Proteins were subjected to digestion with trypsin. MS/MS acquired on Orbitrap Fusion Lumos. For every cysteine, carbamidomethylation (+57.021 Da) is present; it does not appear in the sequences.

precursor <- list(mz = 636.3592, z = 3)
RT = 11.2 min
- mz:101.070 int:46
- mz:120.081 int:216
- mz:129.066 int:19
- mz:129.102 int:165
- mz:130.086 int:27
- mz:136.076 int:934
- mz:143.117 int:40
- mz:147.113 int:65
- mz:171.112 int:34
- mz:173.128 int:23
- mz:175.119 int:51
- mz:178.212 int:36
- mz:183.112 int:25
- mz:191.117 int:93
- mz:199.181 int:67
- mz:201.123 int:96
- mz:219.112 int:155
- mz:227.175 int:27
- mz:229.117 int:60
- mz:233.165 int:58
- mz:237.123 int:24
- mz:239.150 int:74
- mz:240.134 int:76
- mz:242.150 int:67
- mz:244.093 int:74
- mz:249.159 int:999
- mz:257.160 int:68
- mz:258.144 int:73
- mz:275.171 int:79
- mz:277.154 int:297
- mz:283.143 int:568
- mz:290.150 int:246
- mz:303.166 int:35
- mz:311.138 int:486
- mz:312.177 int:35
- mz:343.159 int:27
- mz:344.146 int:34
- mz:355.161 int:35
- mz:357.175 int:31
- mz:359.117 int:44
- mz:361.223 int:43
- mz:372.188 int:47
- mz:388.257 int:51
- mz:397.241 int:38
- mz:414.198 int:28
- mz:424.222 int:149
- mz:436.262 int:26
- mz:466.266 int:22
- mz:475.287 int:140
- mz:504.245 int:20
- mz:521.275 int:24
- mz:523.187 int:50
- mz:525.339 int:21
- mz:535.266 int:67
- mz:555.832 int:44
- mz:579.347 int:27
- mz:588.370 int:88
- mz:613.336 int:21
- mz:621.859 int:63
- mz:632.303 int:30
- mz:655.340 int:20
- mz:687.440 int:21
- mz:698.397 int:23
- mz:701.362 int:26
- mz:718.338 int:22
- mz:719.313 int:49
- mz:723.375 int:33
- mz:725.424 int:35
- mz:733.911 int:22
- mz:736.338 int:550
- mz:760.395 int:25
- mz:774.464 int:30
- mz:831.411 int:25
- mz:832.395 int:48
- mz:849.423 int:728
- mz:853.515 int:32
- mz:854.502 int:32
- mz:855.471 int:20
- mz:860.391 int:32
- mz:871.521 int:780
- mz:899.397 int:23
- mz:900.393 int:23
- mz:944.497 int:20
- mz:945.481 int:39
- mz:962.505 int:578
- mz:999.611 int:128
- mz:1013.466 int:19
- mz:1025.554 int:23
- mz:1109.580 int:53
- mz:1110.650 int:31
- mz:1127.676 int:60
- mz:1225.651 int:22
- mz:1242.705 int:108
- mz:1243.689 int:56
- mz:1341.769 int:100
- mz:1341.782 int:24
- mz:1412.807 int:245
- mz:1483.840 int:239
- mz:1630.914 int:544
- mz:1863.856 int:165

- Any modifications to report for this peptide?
  No modifications to list.

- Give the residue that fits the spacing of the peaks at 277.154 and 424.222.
  gap=147.068; residue=phenylalanine (F); residue mass=147.068

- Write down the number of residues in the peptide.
  17 amino acid residues.

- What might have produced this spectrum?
  YIFAAVDQKPSVISLQK, 99%

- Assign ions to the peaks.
  101.070  immonium Q
120.081  immonium F
129.102  y1-H2O
130.086  y1-NH3
136.076  immonium Y
143.117  int AV-CO
147.113  y1
171.112  int AV
173.128  int IS-CO
183.112  int IS-H2O
191.117  int FA-CO
201.123  int IS
219.112  int FA
242.150  int LQ
244.093  int DQ
249.159  a2
257.160  y2-H2O
258.144  y2-NH3
275.171  y2
277.154  b2
290.150  int FAA
343.159  int VDQ
357.175  int AAVD
372.188  int DQK
388.257  y3
397.241  int PSVI
414.198  int AVDQ
424.222  b3
436.262  y8²⁺
475.287  y4
555.832  y10-NH3²⁺
588.370  y5
613.336  y11-NH3²⁺
621.859  y11²⁺
687.440  y6
698.397  y13-NH3²⁺
733.911  y14-NH3²⁺
774.464  y7
853.515  y8-H2O
854.502  y8-NH3
871.521  y8
999.611  y9
1110.650  y10-NH3
1127.676  y10
1242.705  y11
1341.769  y12
1412.807  y13
1483.840  y14
1630.914  y15